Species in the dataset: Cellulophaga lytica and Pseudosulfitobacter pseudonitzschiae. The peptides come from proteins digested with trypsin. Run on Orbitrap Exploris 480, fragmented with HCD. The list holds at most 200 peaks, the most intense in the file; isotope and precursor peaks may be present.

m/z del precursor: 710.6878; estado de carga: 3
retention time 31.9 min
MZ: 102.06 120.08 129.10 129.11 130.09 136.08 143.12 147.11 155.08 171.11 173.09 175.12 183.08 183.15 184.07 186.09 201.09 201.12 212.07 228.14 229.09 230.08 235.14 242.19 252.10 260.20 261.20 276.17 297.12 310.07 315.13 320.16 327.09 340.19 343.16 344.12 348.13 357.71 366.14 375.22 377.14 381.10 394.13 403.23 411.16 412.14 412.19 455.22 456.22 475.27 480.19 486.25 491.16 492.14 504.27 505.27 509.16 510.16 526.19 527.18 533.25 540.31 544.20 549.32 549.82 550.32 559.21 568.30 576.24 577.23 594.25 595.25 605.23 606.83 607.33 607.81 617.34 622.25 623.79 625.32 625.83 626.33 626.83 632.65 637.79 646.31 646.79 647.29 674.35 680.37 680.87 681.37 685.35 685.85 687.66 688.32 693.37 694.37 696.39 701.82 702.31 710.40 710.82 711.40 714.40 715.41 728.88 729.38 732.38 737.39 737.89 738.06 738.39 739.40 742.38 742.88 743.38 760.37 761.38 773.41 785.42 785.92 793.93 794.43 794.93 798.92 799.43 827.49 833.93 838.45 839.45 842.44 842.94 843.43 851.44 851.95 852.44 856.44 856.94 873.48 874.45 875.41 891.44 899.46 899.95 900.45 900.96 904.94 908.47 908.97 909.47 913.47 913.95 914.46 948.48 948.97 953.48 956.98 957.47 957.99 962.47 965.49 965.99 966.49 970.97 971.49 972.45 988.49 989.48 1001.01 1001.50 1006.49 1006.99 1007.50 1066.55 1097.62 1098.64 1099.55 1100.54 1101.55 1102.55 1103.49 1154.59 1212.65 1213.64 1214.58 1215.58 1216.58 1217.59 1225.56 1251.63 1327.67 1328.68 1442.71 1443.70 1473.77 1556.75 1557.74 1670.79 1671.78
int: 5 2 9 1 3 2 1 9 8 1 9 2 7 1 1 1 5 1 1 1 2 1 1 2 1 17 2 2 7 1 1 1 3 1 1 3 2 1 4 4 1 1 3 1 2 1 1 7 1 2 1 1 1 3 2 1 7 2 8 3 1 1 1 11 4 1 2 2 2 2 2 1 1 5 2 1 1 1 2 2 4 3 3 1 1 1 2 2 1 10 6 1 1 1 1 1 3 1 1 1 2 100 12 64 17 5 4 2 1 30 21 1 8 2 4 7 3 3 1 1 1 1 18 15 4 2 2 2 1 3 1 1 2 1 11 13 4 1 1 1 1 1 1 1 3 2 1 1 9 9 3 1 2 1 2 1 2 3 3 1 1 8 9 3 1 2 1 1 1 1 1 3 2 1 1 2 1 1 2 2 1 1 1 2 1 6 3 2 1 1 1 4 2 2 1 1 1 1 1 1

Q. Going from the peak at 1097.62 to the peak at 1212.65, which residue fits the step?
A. The difference is 115.03, which corresponds to aspartate (D), residue mass 115.03.

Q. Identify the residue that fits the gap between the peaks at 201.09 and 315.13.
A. Observed 114.04, residue mass 114.04, matched to asparagine (N).

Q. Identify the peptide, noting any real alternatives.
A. EANNDINFDNRIPLEDLK, very high

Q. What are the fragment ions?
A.
ion	m/z
y1+	147.11
y2+	260.20
y3+	375.22
y4+	504.27
y6+	714.40
y6++	357.71
y7+	827.49
y9+	1097.62
y9++	549.32
y10+	1212.65
y10++	606.83
y11++	680.37
y12+	1473.77
y12++	737.39
y13++	793.93
y14++	851.44
y15++	908.47
y16++	965.49
y17++	1001.01
b2+	201.09
b3+	315.13
b5+	544.20
y1-H2O+	129.10
y1-NH3+	130.09
y2-H2O+	242.19
y4-H2O+	486.25
y6-H2O+	696.39
y12-NH3++	728.88
y13-NH3++	785.42
y14-H2O++	842.44
y15-H2O++	899.46
y15-NH3++	899.95
y16-NH3++	956.98
b2-H2O+	183.08
b3-H2O+	297.12
b4-H2O+	411.16
b4-NH3+	412.14
b5-H2O+	526.19
a1+	102.06
a2+	173.09
int AN	186.09
int IN	228.14
int NN	229.09
int ND	230.08
int PLE	340.19
int NDI	343.16
int NND	344.12
int NFD	377.14
int PLED	455.22
int FDNR	533.25
int PLEDL	568.30
imm(F)	120.08
imm(R)	129.11
y2+ isotope	261.20
int PLED isotope	456.22
y4+ isotope	505.27
y9++ isotope	549.82
y9++ 2nd isotope	550.32
y10++ isotope	607.33
y11++ isotope	680.87
y11++ 2nd isotope	681.37
y6+ isotope	715.41
y12-NH3++ isotope	729.38
y12++ isotope	737.89
y12++ 2nd isotope	738.39
y13-NH3++ isotope	785.92
y13++ isotope	794.43
y13++ 2nd isotope	794.93
y14-H2O++ isotope	842.94
y14++ isotope	851.95
y14++ 2nd isotope	852.44
y15-NH3++ isotope	900.45
y15-NH3++ 2nd isotope	900.96
y15++ isotope	908.97
y15++ 2nd isotope	909.47
y16-NH3++ isotope	957.47
y16++ isotope	965.99
y16++ 2nd isotope	966.49
y17++ isotope	1001.50

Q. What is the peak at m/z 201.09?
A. Ion b2+ is the peak at m/z 201.09: the first 2 residues (EA), charge 1+.